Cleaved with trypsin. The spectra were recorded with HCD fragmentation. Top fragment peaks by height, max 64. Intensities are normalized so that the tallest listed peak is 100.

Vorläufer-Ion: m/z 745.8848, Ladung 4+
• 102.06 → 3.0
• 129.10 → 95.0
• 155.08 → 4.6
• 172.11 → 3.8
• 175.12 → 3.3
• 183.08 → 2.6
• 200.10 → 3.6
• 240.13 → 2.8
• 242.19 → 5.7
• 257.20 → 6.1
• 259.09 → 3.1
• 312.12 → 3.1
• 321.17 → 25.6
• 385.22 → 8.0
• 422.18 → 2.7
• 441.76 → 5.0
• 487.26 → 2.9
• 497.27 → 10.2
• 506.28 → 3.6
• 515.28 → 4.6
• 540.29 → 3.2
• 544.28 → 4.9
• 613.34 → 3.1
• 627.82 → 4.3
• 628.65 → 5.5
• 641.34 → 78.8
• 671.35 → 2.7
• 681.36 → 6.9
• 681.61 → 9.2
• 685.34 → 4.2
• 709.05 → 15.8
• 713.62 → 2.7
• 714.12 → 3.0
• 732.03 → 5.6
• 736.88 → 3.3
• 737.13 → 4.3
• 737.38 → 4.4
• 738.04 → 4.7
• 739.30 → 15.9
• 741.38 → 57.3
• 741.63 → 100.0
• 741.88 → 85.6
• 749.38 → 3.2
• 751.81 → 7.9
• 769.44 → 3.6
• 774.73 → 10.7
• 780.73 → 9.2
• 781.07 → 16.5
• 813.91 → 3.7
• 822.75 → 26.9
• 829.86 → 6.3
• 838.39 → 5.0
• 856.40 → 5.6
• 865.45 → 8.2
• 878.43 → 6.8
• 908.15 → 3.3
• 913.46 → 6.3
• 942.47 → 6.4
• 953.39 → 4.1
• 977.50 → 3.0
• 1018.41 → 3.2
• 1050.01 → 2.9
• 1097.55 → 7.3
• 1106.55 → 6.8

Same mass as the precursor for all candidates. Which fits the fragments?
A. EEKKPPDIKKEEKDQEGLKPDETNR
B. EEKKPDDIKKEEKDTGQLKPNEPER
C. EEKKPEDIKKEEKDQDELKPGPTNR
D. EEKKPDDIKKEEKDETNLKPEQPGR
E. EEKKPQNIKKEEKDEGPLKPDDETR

C = EEKKPEDIKKEEKDQDELKPGPTNR. Matched fragment ions of the b and y series: 6 for A, 6 for B, 30 for C, 6 for D and 6 for E.

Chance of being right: 0.99
Peak labels: 102.06 -> a(1), 155.08 -> internal PG, 175.12 -> y(1), 242.19 -> internal IK, 257.20 -> internal KK, 259.09 -> b(2), 321.17 -> y(6)^2, 385.22 -> y(7)^2, 441.76 -> y(8)^2, 487.26 -> y(4), 497.27 -> b(4)-H2O, 506.28 -> y(9)^2, 515.28 -> b(4), 540.29 -> b(9)-H2O^2, 544.28 -> y(5), 613.34 -> b(10)^2, 627.82 -> y(11)^2, 628.65 -> y(16)^3, 641.34 -> y(6), 671.35 -> y(17)^3, 681.36 -> y(23)^4, 681.61 -> y(23)^4 isotope, 685.34 -> y(12)^2, 709.05 -> y(18)^3, 713.62 -> y(24)^4, 738.04 -> b(18)^3, 741.38 -> b(6), 741.63 -> prec-NH3^4, 741.88 -> prec-NH3^4 isotope, 749.38 -> y(13)^2, 769.44 -> y(7), 780.73 -> b(19)^3, 781.07 -> b(19)^3 isotope, 813.91 -> y(14)^2, 822.75 -> y(21)^3, 838.39 -> b(7)-H2O, 856.40 -> b(7), 865.45 -> y(22)^3, 878.43 -> y(15)^2, 908.15 -> y(23)^3, 942.47 -> y(16)^2, 1050.01 -> b(17)^2, 1097.55 -> b(18)-H2O^2, 1106.55 -> b(18)^2